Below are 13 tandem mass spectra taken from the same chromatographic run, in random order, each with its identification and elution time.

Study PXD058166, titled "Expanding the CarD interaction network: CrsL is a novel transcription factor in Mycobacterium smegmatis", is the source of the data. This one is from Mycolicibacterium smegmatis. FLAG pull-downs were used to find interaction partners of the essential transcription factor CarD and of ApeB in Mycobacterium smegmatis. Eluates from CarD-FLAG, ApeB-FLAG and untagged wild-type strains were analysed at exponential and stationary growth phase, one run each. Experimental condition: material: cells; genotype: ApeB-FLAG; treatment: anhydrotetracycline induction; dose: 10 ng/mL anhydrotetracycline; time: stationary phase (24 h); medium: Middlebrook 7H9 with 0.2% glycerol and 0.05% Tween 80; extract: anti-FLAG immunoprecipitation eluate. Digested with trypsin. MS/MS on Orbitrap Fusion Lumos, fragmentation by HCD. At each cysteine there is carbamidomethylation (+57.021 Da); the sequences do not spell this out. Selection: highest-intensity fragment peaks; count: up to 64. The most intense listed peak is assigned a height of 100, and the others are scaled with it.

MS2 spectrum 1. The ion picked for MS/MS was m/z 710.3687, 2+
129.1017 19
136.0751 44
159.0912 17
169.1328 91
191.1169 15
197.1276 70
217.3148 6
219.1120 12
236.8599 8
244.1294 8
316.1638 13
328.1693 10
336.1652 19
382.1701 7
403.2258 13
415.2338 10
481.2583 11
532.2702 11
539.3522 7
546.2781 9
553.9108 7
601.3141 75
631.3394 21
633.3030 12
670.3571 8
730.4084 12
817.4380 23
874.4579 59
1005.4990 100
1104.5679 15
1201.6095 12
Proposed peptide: FAPVMGSVVEAANK (99%)
Ions assigned:
1005.4990,y10
169.1328,int. PV-CO
601.3141,y12²⁺
197.1276,int. PV
874.4579,y9
817.4380,y8
631.3394,y6
129.1017,y1-H2O
191.1169,a2
1104.5679,y11
316.1638,b3
403.2258,y4
219.1120,b2
1201.6095,y12
730.4084,y7
532.2702,y5
415.2338,b4
328.1693,int. PVM
546.2781,b5
244.1294,y2-NH3
Eluted at 40.5 min

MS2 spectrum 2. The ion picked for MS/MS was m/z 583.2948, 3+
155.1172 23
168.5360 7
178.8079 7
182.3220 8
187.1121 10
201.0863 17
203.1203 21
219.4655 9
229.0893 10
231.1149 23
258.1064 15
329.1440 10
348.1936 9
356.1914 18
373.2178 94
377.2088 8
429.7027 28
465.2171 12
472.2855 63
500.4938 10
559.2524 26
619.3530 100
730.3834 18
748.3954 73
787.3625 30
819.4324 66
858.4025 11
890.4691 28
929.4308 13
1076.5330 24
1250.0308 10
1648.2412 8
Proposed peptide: VMAADAIDAAAEFVPTR (99%)
Ions assigned:
619.3530,y5
373.2178,y3
748.3954,y6
819.4324,y7
472.2855,y4
787.3625,b8
890.4691,y8
559.2524,b6
1076.5330,y10
231.1149,b2
203.1203,a2
356.1914,y3-NH3
730.3834,y6-H2O
201.0863,int. AE
258.1064,int. AAD
929.4308,b10
858.4025,b9
329.1440,int. AADA
187.1121,y3²⁺
Eluted at 59.2 min

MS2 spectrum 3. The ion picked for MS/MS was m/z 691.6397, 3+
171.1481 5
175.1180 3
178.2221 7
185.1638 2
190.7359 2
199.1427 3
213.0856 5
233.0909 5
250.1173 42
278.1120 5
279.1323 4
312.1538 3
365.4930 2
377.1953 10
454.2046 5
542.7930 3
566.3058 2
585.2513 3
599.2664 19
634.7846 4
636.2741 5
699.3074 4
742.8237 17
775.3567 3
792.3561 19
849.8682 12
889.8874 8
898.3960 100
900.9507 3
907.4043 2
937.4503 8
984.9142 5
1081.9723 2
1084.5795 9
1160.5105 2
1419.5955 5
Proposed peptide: NYPDVSEVFDRDGSDAMR (99%)
Ions assigned:
898.3960,y16²⁺
250.1173,a2
599.2664,y16³⁺
792.3561,y14²⁺
742.8237,y13²⁺
849.8682,y15²⁺
377.1953,y3
889.8874,y16-NH3²⁺
213.0856,int. PD
454.2046,y8²⁺
278.1120,b2
636.2741,y6
634.7846,y11²⁺
699.3074,y12²⁺
175.1180,y1
585.2513,y10²⁺
312.1538,int. PDV
907.4043,y8
Eluted at 43.6 min

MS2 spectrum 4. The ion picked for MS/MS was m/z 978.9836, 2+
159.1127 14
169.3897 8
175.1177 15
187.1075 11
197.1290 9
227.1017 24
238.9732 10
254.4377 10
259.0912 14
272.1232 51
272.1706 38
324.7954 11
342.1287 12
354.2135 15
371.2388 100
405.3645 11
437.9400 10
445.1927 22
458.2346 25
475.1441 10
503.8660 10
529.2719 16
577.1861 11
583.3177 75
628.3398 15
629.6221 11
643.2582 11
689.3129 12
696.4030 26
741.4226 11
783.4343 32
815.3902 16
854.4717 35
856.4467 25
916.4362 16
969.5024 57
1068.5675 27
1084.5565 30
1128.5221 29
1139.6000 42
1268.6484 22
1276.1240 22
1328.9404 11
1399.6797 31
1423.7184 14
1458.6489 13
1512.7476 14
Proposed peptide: SVEELMEAVDASIPDPVR (99%)
Ions assigned:
371.2388,y3
583.3177,y5
969.5024,y9
1139.6000,y11
854.4717,y8
783.4343,y7
1399.6797,y13
1068.5675,y10
696.4030,y6
445.1927,b4
1268.6484,y12
354.2135,y3-NH3
175.1177,y1
159.1127,a2
259.0912,int. EE
689.3129,b6
187.1075,b2
197.1290,int. PV
Probably co-isolated: DGVIPPTLNYETPDPEIDLDIVAGEPR [z=3] - b3 272.1232, y2 272.1706, y4 458.2346, y5 529.2719, y6 628.3398, y7 741.4226, y8 856.4467, y10 1084.5565
Eluted at 73.4 min

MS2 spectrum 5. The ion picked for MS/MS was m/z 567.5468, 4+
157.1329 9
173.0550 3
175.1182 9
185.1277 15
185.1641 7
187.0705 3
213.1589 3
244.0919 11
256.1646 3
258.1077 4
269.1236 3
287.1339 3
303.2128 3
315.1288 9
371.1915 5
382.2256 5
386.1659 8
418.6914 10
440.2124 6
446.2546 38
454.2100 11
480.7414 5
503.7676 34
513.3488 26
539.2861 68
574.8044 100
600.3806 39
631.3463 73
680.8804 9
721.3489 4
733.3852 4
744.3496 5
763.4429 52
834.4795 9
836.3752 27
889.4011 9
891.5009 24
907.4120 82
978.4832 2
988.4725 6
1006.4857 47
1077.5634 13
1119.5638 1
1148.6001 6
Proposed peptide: SGEKVYGDAVIAADGAYSPIKR (99%)
Ions assigned:
574.8044,y11²⁺
907.4120,b9
631.3463,y12²⁺
539.2861,y10²⁺
763.4429,y6
1006.4857,b10
600.3806,y5
446.2546,y8²⁺
503.7676,y9²⁺
836.3752,b8
513.3488,y4
891.5009,y8
185.1277,int. IA
1077.5634,y10
244.0919,int. GDA
454.2100,b9²⁺
418.6914,b8²⁺
834.4795,y7
175.1182,y1
680.8804,y13²⁺
157.1329,int. IA-CO
889.4011,b9-H2O
315.1288,int. AADG
185.1641,int. VI-CO
988.4725,b10-H2O
1148.6001,y11
744.3496,b16-NH3²⁺
371.1915,int. IAAD
382.2256,y6²⁺
258.1077,int. AAD
721.3489,b7
213.1589,int. VI
173.0550,int. GD
256.1646,int. IAA
303.2128,y2
187.0705,int. GE
978.4832,a10
1119.5638,b11
Eluted at 33.8 min

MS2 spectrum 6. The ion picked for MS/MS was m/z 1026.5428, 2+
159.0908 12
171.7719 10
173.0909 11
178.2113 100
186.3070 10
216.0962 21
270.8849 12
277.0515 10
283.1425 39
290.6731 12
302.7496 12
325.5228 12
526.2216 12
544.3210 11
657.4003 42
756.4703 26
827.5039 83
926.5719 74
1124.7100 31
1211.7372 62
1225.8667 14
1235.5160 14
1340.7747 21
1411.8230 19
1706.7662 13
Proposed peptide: YFNTDAESVVVAVLQGLAR (99%)
Ions assigned:
827.5039,y8
926.5719,y9
1211.7372,y12
657.4003,y6
283.1425,a2
1124.7100,y11
756.4703,y7
216.0962,int. NT
1340.7747,y13
1411.8230,y14
526.2216,b4
544.3210,y5
Eluted at 89.9 min

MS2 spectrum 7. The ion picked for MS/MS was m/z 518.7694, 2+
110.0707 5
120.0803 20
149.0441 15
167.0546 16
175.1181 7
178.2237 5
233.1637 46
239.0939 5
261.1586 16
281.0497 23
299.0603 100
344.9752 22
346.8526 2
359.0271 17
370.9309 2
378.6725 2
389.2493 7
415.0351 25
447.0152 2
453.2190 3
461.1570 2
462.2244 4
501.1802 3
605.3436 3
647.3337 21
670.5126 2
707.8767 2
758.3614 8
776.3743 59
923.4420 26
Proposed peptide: IFEEETLR (99%)
Ions assigned:
776.3743,y6
233.1637,a2
923.4420,y7
647.3337,y5
120.0803,immonium F
261.1586,b2
758.3614,y6-H2O
175.1181,y1
389.2493,y3
462.2244,y7²⁺
453.2190,y7-H2O²⁺
Eluted at 30.6 min

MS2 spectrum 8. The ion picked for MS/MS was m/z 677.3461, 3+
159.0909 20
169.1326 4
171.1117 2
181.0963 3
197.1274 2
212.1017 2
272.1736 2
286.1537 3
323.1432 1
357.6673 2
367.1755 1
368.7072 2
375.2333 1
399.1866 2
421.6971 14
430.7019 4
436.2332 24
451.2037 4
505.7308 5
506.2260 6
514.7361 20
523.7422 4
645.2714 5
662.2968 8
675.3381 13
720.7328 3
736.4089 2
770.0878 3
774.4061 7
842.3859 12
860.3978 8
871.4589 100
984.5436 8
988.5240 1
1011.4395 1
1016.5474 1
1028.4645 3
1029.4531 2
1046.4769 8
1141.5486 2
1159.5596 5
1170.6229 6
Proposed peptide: QGHGAPNPTWIPVGNEVTR (99%)
Ions assigned:
871.4589,y8
436.2332,y8²⁺
159.0909,immonium W
514.7361,b10-H2O²⁺
421.6971,b9-H2O²⁺
675.3381,y6
842.3859,b9-H2O
1046.4769,b10
860.3978,b9
984.5436,y9
662.2968,b7
774.4061,y7
1170.6229,y10
1159.5596,b11
645.2714,b7-NH3
169.1326,int. PV-CO
430.7019,b9²⁺
523.7422,b10²⁺
451.2037,b5
1028.4645,b10-H2O
1029.4531,b10-NH3
197.1274,int. PV
212.1017,int. PN
1141.5486,b11-H2O
323.1432,b3
375.2333,y3
Eluted at 35.8 min

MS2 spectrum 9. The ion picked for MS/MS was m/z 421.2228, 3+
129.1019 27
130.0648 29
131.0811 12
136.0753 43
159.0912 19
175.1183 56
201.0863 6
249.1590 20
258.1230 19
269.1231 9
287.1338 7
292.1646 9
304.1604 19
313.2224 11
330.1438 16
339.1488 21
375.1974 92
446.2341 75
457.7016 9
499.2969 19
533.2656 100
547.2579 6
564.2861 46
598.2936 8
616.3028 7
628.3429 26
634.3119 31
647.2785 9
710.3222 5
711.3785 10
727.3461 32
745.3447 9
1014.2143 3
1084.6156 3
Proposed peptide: KLAWETSAAER (99%)
Ions assigned:
533.2656,y5
375.1974,y3
446.2341,y4
175.1183,y1
634.3119,y6
628.3429,b5
499.2969,b4
304.1604,y2
258.1230,int. AW
159.0912,immonium W
313.2224,b3
711.3785,b6-H2O
745.3447,y7-H2O
616.3028,y6-H2O
287.1338,y2-NH3
201.0863,int. AE
Eluted at 21.0 min

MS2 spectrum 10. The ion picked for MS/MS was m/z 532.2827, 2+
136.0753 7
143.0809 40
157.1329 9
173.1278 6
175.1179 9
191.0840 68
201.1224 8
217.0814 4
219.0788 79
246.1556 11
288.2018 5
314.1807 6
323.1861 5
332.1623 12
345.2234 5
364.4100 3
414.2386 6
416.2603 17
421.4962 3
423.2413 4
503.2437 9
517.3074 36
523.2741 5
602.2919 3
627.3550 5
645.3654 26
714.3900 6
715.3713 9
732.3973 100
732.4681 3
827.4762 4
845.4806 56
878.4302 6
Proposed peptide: SMLSQTAVAR (99%)
Ions assigned:
732.3973,y7
219.0788,b2
191.0840,a2
845.4806,y8
517.3074,y5
645.3654,y6
416.2603,y4
332.1623,b3
246.1556,y2
715.3713,y7-NH3
175.1179,y1
201.1224,int. LS
714.3900,y7-H2O
314.1807,y6-H2O²⁺
173.1278,int. LS-CO
414.2386,y8-H2O²⁺
523.2741,precursor-H2O²⁺
345.2234,y3
323.1861,y6²⁺
627.3550,y6-H2O
827.4762,y8-H2O
423.2413,y8²⁺
Eluted at 23.5 min

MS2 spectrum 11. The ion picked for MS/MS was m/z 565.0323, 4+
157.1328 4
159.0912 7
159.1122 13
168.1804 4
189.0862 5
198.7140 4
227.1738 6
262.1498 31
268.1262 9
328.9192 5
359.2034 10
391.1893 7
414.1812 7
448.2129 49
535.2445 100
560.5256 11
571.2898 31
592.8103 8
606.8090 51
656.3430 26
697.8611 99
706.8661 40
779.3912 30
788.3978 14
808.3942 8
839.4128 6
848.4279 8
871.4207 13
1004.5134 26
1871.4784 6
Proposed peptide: FFDRLEPVHAVTYFSGESR (99%)
Ions assigned:
535.2445,y5
697.8611,b12-H2O²⁺
606.8090,b10²⁺
448.2129,y4
706.8661,b12²⁺
571.2898,b9²⁺
262.1498,y2
779.3912,b13-H2O²⁺
656.3430,b11²⁺
1004.5134,b8
788.3978,b13²⁺
560.5256,precursor-H2O⁴⁺
268.1262,y5²⁺
808.3942,b6
391.1893,y3
414.1812,y7-H2O²⁺
Eluted at 46.4 min

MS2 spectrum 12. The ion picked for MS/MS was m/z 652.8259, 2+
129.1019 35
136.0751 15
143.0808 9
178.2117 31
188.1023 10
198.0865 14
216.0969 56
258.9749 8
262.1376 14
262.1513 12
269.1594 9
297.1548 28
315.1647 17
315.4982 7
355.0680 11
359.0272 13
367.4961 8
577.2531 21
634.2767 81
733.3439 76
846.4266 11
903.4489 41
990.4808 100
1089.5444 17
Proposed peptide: NTVSGIVGGEESR (99%)
Ions assigned:
990.4808,y10
634.2767,y6
733.3439,y7
216.0969,b2
903.4489,y9
297.1548,b3-H2O
577.2531,y5
315.1647,b3
1089.5444,y11
198.0865,b2-H2O
262.1513,y2
846.4266,y8
188.1023,a2
Eluted at 23.6 min

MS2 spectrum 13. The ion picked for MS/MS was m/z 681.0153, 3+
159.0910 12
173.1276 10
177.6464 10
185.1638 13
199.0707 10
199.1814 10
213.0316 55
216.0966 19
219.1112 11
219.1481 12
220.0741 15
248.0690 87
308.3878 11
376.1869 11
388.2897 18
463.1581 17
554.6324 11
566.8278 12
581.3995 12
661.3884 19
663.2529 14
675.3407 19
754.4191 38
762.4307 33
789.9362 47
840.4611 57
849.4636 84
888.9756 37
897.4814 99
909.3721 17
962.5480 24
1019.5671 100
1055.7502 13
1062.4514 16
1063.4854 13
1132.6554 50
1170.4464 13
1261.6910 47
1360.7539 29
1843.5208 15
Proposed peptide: SCNTAFVELGLSTGTDKLK (99%)
Ions assigned:
1019.5671,y10
897.4814,y17²⁺
248.0690,b2
849.4636,y8
840.4611,y16²⁺
1132.6554,y11
789.9362,y15²⁺
1261.6910,y12
754.4191,y14²⁺
888.9756,y17-NH3²⁺
762.4307,y7
1360.7539,y13
962.5480,y9
216.0966,int. NT
675.3407,precursor-NH3³⁺
661.3884,y6
388.2897,y3
909.3721,b8
463.1581,b4
1062.4514,b10-NH3
220.0741,a2
663.2529,b6-H2O
566.8278,y11²⁺
219.1112,int. AF
376.1869,int. FVE
Eluted at 43.6 min